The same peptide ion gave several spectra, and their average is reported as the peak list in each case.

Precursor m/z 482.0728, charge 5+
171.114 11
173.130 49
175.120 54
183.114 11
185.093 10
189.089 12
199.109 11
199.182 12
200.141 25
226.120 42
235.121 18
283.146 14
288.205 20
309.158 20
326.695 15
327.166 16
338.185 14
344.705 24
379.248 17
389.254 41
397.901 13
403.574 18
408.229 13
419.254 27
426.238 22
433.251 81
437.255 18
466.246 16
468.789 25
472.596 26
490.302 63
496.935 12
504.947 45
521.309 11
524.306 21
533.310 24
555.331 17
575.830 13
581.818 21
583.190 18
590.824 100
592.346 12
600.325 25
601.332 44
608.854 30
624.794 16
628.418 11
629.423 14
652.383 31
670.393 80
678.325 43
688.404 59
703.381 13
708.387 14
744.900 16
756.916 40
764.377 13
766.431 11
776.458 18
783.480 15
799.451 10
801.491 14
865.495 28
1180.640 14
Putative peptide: VKKHESGVVTDPQTVLPTTTLR
Estimated probability: 99%
Mods: none
Chemical formula: C105H180N30O34
Monoisotopic mass: 2405.3278 Da
Bond coverage: 11 of 21
Protein: Inosine-5'-monophosphate dehydrogenase (guaB, P0ADG7)
Location: 86-107
Taxon: Escherichia coli
Identified fragments:
171.114 11 internal PT-CO
173.130 49 unassigned
175.120 54 y1
183.114 11 unassigned
185.093 10 unassigned
189.089 12 unassigned
199.109 11 internal PT
199.182 12 unassigned
200.141 25 unassigned
226.120 42 internal PQ
235.121 18 unassigned
283.146 14 unassigned
288.205 20 y2
309.158 20 internal PQT-H2O
326.695 15 unassigned
327.166 16 internal PQT
338.185 14 unassigned
344.705 24 y6++
379.248 17 unassigned
389.254 41 y3
397.901 13 unassigned
403.574 18 unassigned
408.229 13 unassigned
419.254 27 unassigned
426.238 22 internal PQTV
433.251 81 b8++
437.255 18 unassigned
466.246 16 unassigned
468.789 25 unassigned
472.596 26 unassigned
490.302 63 y4
496.935 12 unassigned
504.947 45 unassigned
521.309 11 unassigned
524.306 21 b10-H2O++
533.310 24 b10++
555.331 17 unassigned
575.830 13 unassigned
581.818 21 b11-H2O++
583.190 18 unassigned
590.824 100 b11++
592.346 12 unassigned
600.325 25 unassigned
601.332 44 unassigned
608.854 30 unassigned
624.794 16 unassigned
628.418 11 unassigned
629.423 14 unassigned
652.383 31 unassigned
670.393 80 y6-H2O
678.325 43 unassigned
688.404 59 y6
703.381 13 b13++
708.387 14 unassigned
744.900 16 b14-H2O++
756.916 40 unassigned
764.377 13 unassigned
766.431 11 b7
776.458 18 unassigned
783.480 15 y7-H2O
799.451 10 unassigned
801.491 14 y7
865.495 28 b8
1180.640 14 b11

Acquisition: This sample is of Escherichia coli origin. MS2 fragmentation method: HCD.